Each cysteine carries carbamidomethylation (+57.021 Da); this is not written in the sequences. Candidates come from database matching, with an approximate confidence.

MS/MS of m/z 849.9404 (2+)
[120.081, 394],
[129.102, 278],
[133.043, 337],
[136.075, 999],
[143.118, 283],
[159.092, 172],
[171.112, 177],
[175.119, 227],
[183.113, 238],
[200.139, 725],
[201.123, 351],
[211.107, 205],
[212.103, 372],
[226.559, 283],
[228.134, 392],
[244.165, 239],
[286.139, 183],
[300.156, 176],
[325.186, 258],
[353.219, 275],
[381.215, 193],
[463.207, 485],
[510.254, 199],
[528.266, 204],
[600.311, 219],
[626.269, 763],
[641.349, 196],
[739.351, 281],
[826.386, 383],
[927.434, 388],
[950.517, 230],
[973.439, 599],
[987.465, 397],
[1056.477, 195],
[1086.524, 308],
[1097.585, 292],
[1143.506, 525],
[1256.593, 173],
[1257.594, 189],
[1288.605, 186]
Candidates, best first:
* NLSTWFYLEEGVLK (prob. 0.60)
What each peak is: 120.081 = immonium F, 129.102 = y1-H2O, 136.075 = immonium Y, 159.092 = immonium W, 200.139 = a2, 211.107 = b2-NH3, 228.134 = b2, 286.139 = int(EGV), 950.517 = y8, 1097.585 = y9

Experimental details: This sample is of Fervidobacterium pennivorans DSM 9078 origin. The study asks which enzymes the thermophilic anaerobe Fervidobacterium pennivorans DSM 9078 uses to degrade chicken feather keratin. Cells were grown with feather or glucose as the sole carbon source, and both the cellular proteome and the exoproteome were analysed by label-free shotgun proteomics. The sample: strain: DSM 9078; genome: CP003260. Digested with trypsin. Instrument = Orbitrap Exploris 480.